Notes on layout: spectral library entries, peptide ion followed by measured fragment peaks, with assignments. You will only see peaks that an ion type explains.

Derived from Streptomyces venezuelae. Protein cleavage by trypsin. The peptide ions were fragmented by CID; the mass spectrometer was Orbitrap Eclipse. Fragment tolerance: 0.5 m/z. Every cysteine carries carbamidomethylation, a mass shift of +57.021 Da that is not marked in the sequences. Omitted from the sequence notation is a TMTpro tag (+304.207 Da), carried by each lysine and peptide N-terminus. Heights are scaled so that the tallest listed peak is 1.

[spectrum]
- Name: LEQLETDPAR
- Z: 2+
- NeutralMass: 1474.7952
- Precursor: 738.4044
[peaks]
325.33 <0.02> [y3-H2O] 343.24 <0.42> [y3] 418.29 <0.03> [b1] 547.38 <0.05> [b2] 559.35 <0.04> [y5] 675.49 <0.02> [b3] 729.45 <0.07> [precursor-H2O(2+)] 788.54 <0.03> [b4]
917.60 <0.06> [b5] 929.57 <0.04> [y8] 1018.68 <0.03> [b6] 1058.54 <0.06> [y9] 1115.67 <0.01> [b7-H2O] 1133.71 <1.00> [b7] 1134.74 <0.04> [b7 13C] 1301.72 <0.02> [b9]
Match confidence: 99%